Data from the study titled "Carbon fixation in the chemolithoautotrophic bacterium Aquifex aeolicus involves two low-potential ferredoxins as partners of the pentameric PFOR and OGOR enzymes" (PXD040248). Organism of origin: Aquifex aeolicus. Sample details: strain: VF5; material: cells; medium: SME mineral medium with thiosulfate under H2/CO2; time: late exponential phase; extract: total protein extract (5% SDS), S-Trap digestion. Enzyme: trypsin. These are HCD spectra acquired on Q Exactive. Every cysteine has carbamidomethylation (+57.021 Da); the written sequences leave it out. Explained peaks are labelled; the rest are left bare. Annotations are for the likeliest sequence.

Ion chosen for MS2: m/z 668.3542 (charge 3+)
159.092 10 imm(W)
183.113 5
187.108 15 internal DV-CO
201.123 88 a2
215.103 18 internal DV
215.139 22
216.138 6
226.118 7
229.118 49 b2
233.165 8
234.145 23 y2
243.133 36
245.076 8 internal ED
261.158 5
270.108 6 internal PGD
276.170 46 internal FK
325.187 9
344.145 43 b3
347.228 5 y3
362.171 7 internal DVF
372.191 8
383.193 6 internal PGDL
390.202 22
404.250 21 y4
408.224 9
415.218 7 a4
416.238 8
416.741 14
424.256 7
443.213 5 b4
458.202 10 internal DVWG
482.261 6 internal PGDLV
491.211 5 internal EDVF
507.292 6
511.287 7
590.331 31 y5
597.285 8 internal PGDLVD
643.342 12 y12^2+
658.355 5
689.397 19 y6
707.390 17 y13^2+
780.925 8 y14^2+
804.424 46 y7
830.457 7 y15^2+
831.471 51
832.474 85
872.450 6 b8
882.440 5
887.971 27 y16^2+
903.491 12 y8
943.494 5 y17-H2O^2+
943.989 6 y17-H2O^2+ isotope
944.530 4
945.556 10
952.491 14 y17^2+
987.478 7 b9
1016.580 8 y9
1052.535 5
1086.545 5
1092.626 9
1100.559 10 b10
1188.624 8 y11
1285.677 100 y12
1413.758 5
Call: VEDVFKPGDLVDVWGISK [secure, 99%]
PTMs: none
Chemical formula: C93H143N21O28
Calculated mass: 2002.0411 Da
Precursor error: -0.2 ppm
Intensity explained: 67%
Protein's organism: Aquifex aeolicus
Further peaks fit a co-eluting peptide: ELFIPQVVFGGK, charge 2, m/z 667.38; its peaks: b2 243.13, y3 261.16, b3 390.20, y4 408.22, y5 507.29, y8 831.47